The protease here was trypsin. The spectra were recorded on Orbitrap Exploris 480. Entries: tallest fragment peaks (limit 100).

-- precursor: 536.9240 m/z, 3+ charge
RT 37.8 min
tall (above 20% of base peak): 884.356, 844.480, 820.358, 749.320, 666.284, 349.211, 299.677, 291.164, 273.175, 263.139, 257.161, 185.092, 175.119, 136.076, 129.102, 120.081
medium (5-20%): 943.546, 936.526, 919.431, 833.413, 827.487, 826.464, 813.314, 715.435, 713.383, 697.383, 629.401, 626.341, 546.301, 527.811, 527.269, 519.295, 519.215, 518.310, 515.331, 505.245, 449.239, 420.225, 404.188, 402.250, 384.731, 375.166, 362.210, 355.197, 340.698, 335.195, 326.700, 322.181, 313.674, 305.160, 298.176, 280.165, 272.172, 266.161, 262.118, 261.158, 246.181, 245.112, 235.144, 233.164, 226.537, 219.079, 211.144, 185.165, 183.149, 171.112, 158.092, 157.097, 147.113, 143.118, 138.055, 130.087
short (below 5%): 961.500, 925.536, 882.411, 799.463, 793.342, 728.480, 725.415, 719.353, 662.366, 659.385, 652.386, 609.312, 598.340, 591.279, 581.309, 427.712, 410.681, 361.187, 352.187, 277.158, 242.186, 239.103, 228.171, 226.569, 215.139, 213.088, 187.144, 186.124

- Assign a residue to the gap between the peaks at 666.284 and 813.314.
  The two peaks differ by 147.030; this matches methionine (M) with oxidation, residue mass 147.035.

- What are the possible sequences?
  HKFNVVAM[+15.9949]FDNDR (near certain, 98%)

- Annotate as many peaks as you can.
  120.081 immonium F; 158.092 y1-NH3; 175.119 y1; 266.161 b2; 305.160 b5-NH3++; 313.674 b5++; 361.187 internal FNV; 404.188 y3; 519.215 y4; 527.269 b4; 609.312 b5-NH3; 626.341 b5; 666.284 y5; 725.415 b6; 749.320 y6-CH4SO; 813.314 y6; 820.358 y7-CH4SO; 884.356 y7; 919.431 y8-CH4SO